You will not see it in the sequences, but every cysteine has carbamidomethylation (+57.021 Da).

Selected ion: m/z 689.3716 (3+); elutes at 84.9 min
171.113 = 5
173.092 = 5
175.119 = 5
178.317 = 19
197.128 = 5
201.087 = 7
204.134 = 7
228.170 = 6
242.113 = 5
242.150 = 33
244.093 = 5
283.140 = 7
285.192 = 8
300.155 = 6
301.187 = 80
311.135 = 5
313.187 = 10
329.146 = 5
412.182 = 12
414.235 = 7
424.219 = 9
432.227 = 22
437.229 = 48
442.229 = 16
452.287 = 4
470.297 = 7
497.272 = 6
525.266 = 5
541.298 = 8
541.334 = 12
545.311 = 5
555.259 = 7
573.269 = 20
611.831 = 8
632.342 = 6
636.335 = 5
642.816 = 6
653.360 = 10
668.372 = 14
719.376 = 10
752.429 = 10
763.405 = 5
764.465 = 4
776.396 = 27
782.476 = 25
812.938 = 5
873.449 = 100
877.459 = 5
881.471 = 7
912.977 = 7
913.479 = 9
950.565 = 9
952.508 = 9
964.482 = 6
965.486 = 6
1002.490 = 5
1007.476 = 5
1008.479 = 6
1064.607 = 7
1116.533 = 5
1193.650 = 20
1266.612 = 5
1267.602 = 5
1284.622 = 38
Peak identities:
171.113 → int. GL
173.092 → int. AE-CO
201.087 → int. AE
204.134 → y2
228.170 → int. VK
242.113 → int. PGS
242.150 → b3
244.093 → int. NE
283.140 → int. PAN
285.192 → a4
300.155 → int. AEV
301.187 → y3
313.187 → b4
329.146 → int. PGSS
412.182 → int. PANE
414.235 → a5
424.219 → b5-H2O
432.227 → y4
437.229 → y9 2+
442.229 → b5
470.297 → int. EVKL
541.298 → b6
545.311 → y5
573.269 → int. PGSSIM
632.342 → y6
642.816 → y13 2+
719.376 → y7
763.405 → y15 2+
764.465 → b8-H2O
776.396 → y8
782.476 → b8
812.938 → y16 2+
873.449 → y9
877.459 → y17 2+
912.977 → y18 2+
913.479 → y18 2+ isotope
950.565 → b10
1002.490 → y10
1064.607 → b11
1116.533 → y11
1193.650 → b12
1266.612 → y13-H2O
1267.602 → y13-NH3
1284.622 → y13
Best candidate: AGLAEVKLPANEPGSSIMPGK
Assignment confidence: 99%
Modifications: none | Molecular formula: C90H152N24O29S | Theoretical neutral mass: 2065.0878 Da | Precursor error: +2.5 ppm | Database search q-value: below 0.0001 | Measured neutral mass: 2065.093 Da | Order not shown by the fragments: A1-L3, K7-L8, P9-A10, G20-K21

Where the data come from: Proteins were subjected to digestion with trypsin. Peptide fragmentation: HCD.